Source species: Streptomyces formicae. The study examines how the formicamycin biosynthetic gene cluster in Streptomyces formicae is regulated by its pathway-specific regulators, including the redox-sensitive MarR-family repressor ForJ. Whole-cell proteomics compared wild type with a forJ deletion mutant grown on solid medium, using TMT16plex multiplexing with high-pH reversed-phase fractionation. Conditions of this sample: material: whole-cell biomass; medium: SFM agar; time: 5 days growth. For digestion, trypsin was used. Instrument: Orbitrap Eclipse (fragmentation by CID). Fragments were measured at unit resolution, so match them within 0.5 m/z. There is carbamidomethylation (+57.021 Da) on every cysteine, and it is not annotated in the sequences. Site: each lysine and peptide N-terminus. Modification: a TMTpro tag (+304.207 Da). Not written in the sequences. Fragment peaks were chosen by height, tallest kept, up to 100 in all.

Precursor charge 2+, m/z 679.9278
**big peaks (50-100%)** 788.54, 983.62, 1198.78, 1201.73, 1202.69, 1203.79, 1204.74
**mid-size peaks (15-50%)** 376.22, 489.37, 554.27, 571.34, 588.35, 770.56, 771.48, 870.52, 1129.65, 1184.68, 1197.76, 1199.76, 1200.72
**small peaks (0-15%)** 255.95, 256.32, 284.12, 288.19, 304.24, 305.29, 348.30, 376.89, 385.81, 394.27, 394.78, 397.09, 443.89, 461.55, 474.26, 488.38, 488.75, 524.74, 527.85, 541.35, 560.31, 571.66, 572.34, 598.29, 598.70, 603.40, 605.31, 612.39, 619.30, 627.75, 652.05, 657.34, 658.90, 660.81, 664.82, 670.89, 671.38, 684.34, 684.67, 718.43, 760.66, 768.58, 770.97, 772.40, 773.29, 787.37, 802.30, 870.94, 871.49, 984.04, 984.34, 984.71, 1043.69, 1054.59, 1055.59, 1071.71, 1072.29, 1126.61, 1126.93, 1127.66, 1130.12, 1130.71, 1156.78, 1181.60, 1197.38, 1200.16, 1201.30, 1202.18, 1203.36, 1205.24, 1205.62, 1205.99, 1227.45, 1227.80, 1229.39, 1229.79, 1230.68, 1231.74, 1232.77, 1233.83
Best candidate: AIVSLPWLR
Probability: 0.99
PTMs: only the fixed ones | Chemical formula: C59[13C]7H108N14[15N]2O14 | Monoisotopic mass: 1357.8406 Da | Precursor error: +0.3 ppm | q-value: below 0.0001 | Residues whose order the peaks leave open: S4-L5
Peak assignments: b5 (788.54), y8 (983.62), y7 (870.52), b1 (376.22), b2 (489.37), y6 (771.48), y4-17 (554.27), b3 (588.35), b5-18 (770.56), y4 (571.34), b8 (1184.68), b4-18 (657.34), precursor-18^2+ (670.89), b7 (1071.71), a1 (348.30), a8 (1156.78), y3 (474.26), a7 (1043.69), y6 isotope (772.40), y2 (288.19)